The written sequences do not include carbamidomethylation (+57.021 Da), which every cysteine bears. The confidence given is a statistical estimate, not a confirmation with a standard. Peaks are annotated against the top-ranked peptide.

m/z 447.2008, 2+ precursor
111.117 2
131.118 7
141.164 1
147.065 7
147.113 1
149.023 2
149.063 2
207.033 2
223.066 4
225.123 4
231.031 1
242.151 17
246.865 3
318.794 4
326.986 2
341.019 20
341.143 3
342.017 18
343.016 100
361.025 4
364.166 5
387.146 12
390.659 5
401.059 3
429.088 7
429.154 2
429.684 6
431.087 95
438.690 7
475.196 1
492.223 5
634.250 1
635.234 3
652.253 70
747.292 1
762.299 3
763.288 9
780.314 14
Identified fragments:
- y1, 147.11
- y3, 364.17
- y4, 492.22
- y5, 652.25
- y6, 780.31
- y6^2, 390.66
- b2, 242.15
- b6, 747.29
- y4-NH3, 475.20
- y5-NH3, 635.23
- y6-NH3, 763.29
- b2-NH3, 225.12
- precursor-NH3^2, 438.69
Match: LQCQGCK 99%
Mods: only the fixed ones
Monoisotopic mass: 892.3895 Da
Precursor mass error: -2.8 ppm
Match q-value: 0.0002
Protein match: 60S ribosomal protein L44 (CEY00_Acc14005, A0A2R6QQK0)
Residues: 71-77
Protein's organism: Actinidia chinensis
Order not shown by the fragments: G5-C6

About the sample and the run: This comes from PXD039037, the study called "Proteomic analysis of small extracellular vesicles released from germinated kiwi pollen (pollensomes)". The sample under study is from Actinidia chinensis. Extracellular vesicles (pollensomes) were isolated from the medium of kiwi pollen germinated in vitro and profiled by proteomics. The aim was to characterise the vesicle proteome and its markers such as ALIX homolog. Conditions of this sample: material: extracellular vesicles from pollen; treatment: germinated pollen; medium: germination medium (10% sucrose, boric acid, calcium nitrate). Enzyme: trypsin. Instrument of acquisition: TripleTOF 6600.